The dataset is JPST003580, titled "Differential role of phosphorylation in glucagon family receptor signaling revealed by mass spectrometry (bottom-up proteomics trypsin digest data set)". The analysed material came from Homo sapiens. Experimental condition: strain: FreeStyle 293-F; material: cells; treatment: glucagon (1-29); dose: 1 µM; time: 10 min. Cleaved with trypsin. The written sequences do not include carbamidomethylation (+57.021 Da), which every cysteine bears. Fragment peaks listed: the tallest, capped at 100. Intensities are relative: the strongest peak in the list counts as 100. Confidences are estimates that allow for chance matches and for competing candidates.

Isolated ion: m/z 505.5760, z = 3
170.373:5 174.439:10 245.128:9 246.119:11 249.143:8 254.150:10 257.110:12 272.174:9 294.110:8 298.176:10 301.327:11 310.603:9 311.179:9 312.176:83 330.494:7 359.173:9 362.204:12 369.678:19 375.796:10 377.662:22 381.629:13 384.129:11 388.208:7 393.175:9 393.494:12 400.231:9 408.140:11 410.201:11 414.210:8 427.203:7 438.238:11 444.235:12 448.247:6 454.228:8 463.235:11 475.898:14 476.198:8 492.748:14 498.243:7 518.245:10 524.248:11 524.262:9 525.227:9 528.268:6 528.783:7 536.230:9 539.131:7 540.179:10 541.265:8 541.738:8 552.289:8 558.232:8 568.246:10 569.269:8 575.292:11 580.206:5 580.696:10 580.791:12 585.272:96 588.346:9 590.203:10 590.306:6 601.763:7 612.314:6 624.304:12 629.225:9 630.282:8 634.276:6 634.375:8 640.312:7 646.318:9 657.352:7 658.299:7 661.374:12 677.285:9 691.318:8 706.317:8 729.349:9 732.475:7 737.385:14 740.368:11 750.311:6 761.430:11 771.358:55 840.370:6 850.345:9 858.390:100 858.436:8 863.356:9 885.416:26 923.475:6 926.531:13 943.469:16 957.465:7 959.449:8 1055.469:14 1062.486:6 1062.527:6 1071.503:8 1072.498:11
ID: AQIMNVSWSADHR
Confidence in the match: firm
Modifications: none; Molecular formula: C64H99N21O20S; Calculated monoisotopic mass: 1513.7096 Da; Intensity explained: 34%; Species: Homo sapiens; Precursor neutral mass: 1513.706 Da
Peak labels:
858.39  y7
585.27  y5
312.18  y2
771.36  y6
377.66  y6-NH3++
444.24  b4
568.25  y5-NH3
1071.50  y9
427.20  y3
498.24  y4
601.76  y10++
957.47  y8
640.31  b6-NH3
840.37  y7-H2O